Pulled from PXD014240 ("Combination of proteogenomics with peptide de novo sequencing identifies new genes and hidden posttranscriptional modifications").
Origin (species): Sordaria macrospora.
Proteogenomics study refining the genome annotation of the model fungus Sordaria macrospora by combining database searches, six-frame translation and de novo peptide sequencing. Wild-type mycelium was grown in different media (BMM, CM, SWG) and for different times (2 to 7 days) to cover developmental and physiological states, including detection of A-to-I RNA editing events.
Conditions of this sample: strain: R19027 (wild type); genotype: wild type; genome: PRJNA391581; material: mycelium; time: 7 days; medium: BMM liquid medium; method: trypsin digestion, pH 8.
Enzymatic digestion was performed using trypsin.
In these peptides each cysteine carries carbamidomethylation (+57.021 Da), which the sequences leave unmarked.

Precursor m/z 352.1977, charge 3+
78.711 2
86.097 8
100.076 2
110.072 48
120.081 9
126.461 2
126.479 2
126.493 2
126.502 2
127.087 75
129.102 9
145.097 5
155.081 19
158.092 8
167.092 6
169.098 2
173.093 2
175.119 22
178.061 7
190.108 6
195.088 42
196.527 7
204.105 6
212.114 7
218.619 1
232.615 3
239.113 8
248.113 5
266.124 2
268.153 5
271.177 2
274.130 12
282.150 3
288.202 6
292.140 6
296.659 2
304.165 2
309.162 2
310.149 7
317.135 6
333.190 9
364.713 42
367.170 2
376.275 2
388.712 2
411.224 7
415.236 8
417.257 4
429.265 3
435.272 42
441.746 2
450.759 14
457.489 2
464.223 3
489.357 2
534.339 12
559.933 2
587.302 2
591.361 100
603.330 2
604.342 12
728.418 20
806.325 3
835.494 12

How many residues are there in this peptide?
Length: 10 residues.

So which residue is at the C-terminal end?
Arginine, written R.

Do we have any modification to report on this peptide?
No.

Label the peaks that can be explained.
175.119: y1+
288.202: y2+
435.272: y3+
534.339: y4+
591.361: y5+
728.418: y6+
364.713: y6++
415.236: y7++
450.759: y8++
333.190: y9+++
155.081: b2+
464.223: b5+
232.615: b5++
158.092: y1-NH3+
271.177: y2-NH3+
417.257: y3-H2O+
441.746: y8-H2O++
127.087: a2+
145.097: internal AT-CO
167.092: internal HG-CO
169.098: internal PA
173.093: internal AT
195.088: internal HG
239.113: internal TH
292.140: internal ATH-H2O
304.165: internal GVF
310.149: internal ATH
367.170: internal ATHG
86.097: L/I immonium
110.072: H immonium
120.081: F immonium

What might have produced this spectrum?
GPATHGVFLR
Confidence: 99%